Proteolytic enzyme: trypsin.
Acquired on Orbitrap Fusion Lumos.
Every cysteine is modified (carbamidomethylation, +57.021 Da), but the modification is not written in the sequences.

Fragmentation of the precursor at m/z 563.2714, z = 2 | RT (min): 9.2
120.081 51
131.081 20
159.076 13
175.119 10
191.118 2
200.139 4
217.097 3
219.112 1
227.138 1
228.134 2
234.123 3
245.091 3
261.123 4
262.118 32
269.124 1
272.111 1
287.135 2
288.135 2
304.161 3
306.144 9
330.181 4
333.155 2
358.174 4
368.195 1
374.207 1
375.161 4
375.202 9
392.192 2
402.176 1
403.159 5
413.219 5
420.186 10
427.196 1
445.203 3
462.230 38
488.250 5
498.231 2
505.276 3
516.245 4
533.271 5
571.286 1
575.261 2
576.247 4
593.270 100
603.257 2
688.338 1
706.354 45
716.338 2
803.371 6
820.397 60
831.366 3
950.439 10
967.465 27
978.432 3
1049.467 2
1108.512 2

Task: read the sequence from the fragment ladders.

The precursor sits at m/z 563.2714 with charge 2+, so the neutral mass is 1124.528 Da.

y ladder, starting at 19.018 for water plus a proton, read from the C-terminus:
y1 175.119: +156.101 = R
y2 304.161: +129.042 = E
y3 375.202: +71.041 = A
y4 462.230: +87.028 = S
y5 593.270: +131.040 = M
y6 706.354: +113.084 = L/I
y7 820.397: +114.043 = N
y8 967.465: +147.068 = F
Subtract the last y ion from the whole peptide (MH+): 158.07 = tentatively A + S, or G + T, order unknown

b series, N-terminal end first, starting from the mass of a proton (1.007):
b2 159.076: +158.069 = tentatively A + S, or G + T, order unknown
b3 306.144: +147.068 = F
b4 420.186: +114.042 = N
b5 533.271: +113.085 = L/I

These steps get as far as [158.069 Da]FNLMSAER, leaving the gaps open. L stands for leucine or isoleucine, which have the same mass.

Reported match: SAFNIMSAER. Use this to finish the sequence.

- SA: calculated 158.069, observed 158.069
Whole peptide: calculated 1124.528 Da, measured 1124.528.

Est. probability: 99%
Ion assignments:
175.119,y1
304.161,y2
375.202,y3
462.230,y4
593.270,y5
706.354,y6
820.397,y7
967.465,y8
159.076,b2
306.144,b3
420.186,b4
533.271,b5
287.135,y2-NH3
358.174,y3-NH3
445.203,y4-NH3
575.261,y5-H2O
576.247,y5-NH3
688.338,y6-H2O
803.371,y7-NH3
950.439,y8-NH3
288.135,b3-H2O
402.176,b4-H2O
403.159,b4-NH3
516.245,b5-NH3
131.081,a2
392.192,a4
505.276,a5
191.118,internal AF-CO
200.139,internal NI-CO
219.112,internal AF
228.134,internal NI
234.123,internal FN-CO
262.118,internal FN
333.155,internal AFN
120.081,immonium F